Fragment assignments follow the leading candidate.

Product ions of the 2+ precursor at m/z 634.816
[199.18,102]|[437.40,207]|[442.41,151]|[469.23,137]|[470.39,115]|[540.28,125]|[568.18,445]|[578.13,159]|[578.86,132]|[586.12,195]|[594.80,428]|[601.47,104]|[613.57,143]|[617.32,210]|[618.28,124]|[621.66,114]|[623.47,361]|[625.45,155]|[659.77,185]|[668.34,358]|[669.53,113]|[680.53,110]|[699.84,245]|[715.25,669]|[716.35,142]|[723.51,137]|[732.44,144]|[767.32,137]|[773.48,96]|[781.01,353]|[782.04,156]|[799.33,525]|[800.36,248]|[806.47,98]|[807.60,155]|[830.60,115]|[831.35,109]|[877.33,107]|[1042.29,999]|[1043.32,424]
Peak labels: y3 +YMR at 469.23, y4 +A at 540.28, y5 +Q at 668.34, y6 +M at 799.33, y8 +GW at 1042.29, b5 at 601.47, a2 at 199.18, y5 13C at 669.53, y8 13C at 1043.32
Assignment: IIGWMQAYMR [confident, 99%]
Modified residues: none
Molecular formula: C58H89N15O13S2
Calculated mass: 1267.6206 Da
Explained intensity: 32%
Backbone bonds with an ion: 5 of 9
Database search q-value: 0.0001
Taxon: Bemisia tabaci
Observed mass: 1267.617 Da
Order taken from the database: G3-W4, Y8-R10

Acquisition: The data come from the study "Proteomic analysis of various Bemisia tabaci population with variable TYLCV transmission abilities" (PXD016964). In terms of species, the sample is from Bemisia tabaci. Sample conditions: material: whole adult insects; medium: cotton seedlings. Proteolysis: trypsin. The instrument used was LTQ Orbitrap Velos. Fragment masses are of low resolution, good to about 0.5 m/z.